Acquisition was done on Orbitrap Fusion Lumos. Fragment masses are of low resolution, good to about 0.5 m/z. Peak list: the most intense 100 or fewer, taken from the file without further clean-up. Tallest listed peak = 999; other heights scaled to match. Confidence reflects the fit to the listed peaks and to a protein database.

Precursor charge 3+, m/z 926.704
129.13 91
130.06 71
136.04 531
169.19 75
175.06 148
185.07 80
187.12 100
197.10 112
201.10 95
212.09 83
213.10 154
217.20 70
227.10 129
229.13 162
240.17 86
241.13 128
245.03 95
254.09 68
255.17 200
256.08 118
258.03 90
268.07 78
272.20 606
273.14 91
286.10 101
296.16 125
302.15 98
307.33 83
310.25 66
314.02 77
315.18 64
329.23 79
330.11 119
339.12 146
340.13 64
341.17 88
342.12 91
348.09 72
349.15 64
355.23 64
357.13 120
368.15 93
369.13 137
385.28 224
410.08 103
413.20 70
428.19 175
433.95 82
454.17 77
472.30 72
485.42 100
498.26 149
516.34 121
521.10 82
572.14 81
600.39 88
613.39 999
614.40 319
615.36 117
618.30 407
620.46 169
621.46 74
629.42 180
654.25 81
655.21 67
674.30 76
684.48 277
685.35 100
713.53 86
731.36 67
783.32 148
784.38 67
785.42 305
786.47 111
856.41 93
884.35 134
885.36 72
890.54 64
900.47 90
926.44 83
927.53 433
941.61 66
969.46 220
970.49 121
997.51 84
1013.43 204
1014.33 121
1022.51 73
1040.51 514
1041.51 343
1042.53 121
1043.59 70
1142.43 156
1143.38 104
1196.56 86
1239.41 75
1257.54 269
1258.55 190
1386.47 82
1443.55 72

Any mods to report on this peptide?
Yes, the peptide has acetylation on the N-terminus, phosphorylation on S1 and phosphorylation on S15.

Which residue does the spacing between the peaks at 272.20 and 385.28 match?
gap=113.08; residue=leucine or isoleucine (L/I); residue mass=113.08

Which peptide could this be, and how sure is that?
[Acetyl]-S[Phospho]EQERETEEDEGVAS[Phospho]DTAPMLPR - 0.98

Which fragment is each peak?
  175.06 y1
  272.20 y2
  385.28 y3
  516.34 y4
  613.39 y5
  307.33 y5^2+
  684.48 y6
  785.42 y7
  900.47 y8
  339.12 b2
  856.41 b14^2+
  997.51 b16^2+
  254.09 y2-H2O
  255.17 y2-NH3
  969.46 y9-H3PO4
  485.42 y9-H3PO4^2+
  1040.51 y10-H3PO4
  241.13 b2-H3PO4
  369.13 b3-H3PO4
  185.07 b3-H3PO4^2+
  498.26 b4-H3PO4
  654.25 b5-H3PO4
  783.32 b6-H3PO4
  884.35 b7-H3PO4
  1013.43 b8-H3PO4
  1142.43 b9-H3PO4
  1257.54 b10-H3PO4
  629.42 b10-H3PO4^2+
  1443.55 b12-H3PO4
  614.40 y5 13C
  685.35 y6 13C
  784.38 b6-H3PO4 13C
  786.47 y7 13C
  885.36 b7-H3PO4 13C
  970.49 y9-H3PO4 13C
  1014.33 b8-H3PO4 13C
  1041.51 y10-H3PO4 13C
  1143.38 b9-H3PO4 13C
  1258.55 b10-H3PO4 13C

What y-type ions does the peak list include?
y1, y2, y3, y4, y5, y6, y7 and y8.